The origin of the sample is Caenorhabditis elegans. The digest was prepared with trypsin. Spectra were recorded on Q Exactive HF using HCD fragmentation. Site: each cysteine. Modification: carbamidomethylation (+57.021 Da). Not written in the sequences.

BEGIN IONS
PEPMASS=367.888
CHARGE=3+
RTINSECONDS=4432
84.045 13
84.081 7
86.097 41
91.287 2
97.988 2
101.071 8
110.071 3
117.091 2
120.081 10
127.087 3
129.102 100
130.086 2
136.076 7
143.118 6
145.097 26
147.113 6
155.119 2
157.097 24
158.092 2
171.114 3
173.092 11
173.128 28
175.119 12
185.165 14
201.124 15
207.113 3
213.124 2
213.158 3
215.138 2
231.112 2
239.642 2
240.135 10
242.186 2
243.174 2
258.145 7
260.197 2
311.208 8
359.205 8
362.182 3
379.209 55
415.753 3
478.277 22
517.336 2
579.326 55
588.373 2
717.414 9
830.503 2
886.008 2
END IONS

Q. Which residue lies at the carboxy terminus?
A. Lysine (K)

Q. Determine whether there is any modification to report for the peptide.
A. Nope.

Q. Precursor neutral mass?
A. With 1.00728 as the proton mass, (m/z − 1.00728) × 3 = 1100.642 Da.

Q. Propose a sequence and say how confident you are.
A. TAVIEALKEK
Chance of being right: 99%

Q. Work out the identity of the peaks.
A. Imm-E-H2O (84.05); Imm-K-NH3 (84.08); Imm-L/I (86.10); y1-H2O (129.10); y1-NH3 (130.09); a2 (145.10); y1 (147.11); b2 (173.09); y2-H2O (258.15); y7++ (415.75); b9++ (478.28); y4 (517.34); y5 (588.37); y6 (717.41); y7 (830.50)

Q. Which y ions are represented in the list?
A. y1, y4, y5, y6 and y7.

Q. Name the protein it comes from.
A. Valine--tRNA ligase (glp-4, Q9U1Q4), residues 420 to 429.